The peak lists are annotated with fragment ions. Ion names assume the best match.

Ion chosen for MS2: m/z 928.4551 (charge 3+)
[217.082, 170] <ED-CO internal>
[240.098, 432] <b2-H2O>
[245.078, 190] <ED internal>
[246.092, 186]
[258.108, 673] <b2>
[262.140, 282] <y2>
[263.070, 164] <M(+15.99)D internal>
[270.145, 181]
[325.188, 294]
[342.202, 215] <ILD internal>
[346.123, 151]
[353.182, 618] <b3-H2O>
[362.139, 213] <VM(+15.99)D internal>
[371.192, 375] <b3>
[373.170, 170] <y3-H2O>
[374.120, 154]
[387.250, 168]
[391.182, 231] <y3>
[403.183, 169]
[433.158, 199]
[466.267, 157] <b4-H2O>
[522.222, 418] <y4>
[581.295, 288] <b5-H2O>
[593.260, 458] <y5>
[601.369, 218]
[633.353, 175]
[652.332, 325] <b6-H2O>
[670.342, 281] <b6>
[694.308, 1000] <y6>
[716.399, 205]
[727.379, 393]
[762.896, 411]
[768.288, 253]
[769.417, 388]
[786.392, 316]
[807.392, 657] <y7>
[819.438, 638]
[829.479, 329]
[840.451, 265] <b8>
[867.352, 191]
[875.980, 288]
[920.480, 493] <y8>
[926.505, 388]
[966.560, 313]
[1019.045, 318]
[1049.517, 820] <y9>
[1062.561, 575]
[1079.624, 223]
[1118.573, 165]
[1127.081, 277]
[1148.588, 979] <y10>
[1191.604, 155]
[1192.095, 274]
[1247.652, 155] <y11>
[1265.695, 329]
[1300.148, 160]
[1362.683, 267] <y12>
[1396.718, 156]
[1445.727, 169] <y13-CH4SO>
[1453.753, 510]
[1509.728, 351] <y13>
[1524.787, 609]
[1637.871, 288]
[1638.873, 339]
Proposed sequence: EQILDAVATM(+15.99)SVM(+15.99)DVVELITAMEDK
Assignment confidence: 0.99
Runners-up: none
Formula: C117H199N27O44S3
Precursor mass error: +3.9 ppm
Cleavages seen: 16 of 24
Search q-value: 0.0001
Source protein: Large ribosomal subunit protein bL12 (rplL, Q7N9A5)
Protein positions: 6-30
Species: Photorhabdus laumondii
Observed mass: 2782.343 Da
Order not fixed by the main ion series: E1-Q2, L4-A6, V7-A8, T9-V12, D24-K25
Probably co-isolated: VSTDEESGQTIIAGMGELHLDVLVDR, charge 3, m/z 928.80; its peaks: b4 403.18, y5 601.37, y6 716.40, y7 829.48, y9 1079.62, y11 1265.70, y12 1396.72, y13 1453.75, y14 1524.79, y15 1637.87

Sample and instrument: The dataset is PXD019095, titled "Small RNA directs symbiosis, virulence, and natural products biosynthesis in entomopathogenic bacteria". This one is from Photorhabdus laumondii. Enzyme: trypsin. Instrument: Q Exactive.